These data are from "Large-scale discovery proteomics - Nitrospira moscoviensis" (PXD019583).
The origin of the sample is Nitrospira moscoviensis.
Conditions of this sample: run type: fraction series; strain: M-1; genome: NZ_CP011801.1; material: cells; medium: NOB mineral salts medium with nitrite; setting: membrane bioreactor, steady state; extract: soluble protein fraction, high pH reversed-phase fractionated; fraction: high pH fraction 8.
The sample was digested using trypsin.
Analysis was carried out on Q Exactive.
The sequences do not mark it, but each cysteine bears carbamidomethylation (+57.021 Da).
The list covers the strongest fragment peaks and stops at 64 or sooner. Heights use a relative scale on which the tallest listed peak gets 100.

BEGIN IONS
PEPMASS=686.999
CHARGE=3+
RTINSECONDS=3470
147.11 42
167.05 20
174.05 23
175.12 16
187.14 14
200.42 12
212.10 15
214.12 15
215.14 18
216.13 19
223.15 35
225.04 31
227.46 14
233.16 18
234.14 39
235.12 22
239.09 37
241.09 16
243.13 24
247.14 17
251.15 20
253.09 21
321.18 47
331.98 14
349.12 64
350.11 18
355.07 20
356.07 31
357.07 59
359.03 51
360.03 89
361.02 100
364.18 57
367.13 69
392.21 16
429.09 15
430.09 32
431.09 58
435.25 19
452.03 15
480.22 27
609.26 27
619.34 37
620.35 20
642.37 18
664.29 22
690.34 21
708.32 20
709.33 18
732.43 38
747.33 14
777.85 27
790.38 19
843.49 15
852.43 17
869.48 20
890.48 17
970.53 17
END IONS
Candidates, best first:
* NDHIEVW[Dioxidation]YTHLNLASSK, probability 85%
Modified residues: dioxidation on W7 | Chemical formula: C91H135N25O30 | Explained intensity: 35% | Bonds covered: 13 of 16 | Protein: Alginate export domain-containing protein (NITMOv2_4425, A0A0K2GIM6) | Residues whose order the peaks leave open: N1-H3, W7-Y8
Interpreted peaks:
  147.11 y1
  234.14 y2
  321.18 y3
  392.21 y4
  619.34 y6
  732.43 y7
  869.48 y8
  435.25 y8++
  970.53 y9
  790.38 y13++
  367.13 b3
  480.22 b4
  609.26 b5
  708.32 b6
  664.29 b10++
  777.85 b12++
  216.13 y2-H2O
  349.12 b3-H2O
  350.11 b3-NH3